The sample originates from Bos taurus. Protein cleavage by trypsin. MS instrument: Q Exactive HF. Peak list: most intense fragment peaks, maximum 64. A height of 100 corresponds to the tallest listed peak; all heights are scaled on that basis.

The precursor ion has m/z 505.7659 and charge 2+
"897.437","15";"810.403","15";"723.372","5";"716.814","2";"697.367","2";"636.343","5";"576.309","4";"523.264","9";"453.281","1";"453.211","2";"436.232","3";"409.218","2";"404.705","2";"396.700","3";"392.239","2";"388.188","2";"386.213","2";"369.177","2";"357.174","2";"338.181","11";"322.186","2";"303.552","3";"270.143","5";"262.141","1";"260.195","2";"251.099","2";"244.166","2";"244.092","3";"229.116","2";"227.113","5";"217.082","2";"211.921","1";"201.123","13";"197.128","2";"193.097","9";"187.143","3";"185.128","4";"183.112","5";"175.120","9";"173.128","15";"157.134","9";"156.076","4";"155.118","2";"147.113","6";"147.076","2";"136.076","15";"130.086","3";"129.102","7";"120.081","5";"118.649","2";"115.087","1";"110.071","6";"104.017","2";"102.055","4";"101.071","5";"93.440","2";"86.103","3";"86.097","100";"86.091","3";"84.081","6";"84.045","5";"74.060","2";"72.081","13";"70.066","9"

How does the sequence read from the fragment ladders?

With a charge of 2+, the precursor at m/z 505.7659 amounts to 1009.517 Da as a neutral molecule.

y series | from C-terminus | start H2O + H+ (19.018):
y1 175.120: +156.102 = R
y2 322.186: +147.066 = F
y3 409.218: +87.032 = S
y4 523.264: +114.046 = N
y5 636.343: +113.079 = L/I
y6 723.372: +87.029 = S
y7 810.403: +87.031 = S
y8 897.437: +87.034 = S
From the last y ion to the whole peptide (MH+): 113.09 = L/I

Answer: the peptide is ISSSLNSFR, with calculated mass 1009.519 Da. Telling L from I takes more than these masses.

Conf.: almost certain
Fragment matches:
86.097,L/I immonium
120.081,F immonium
173.128,a2+
175.120,y1+
183.112,b2-H2O+
201.123,b2+
270.143,b3-H2O+
322.186,y2+
357.174,b4-H2O+
396.700,y7-H2O++
409.218,y3+
523.264,y4+
636.343,y5+
723.372,y6+
810.403,y7+
897.437,y8+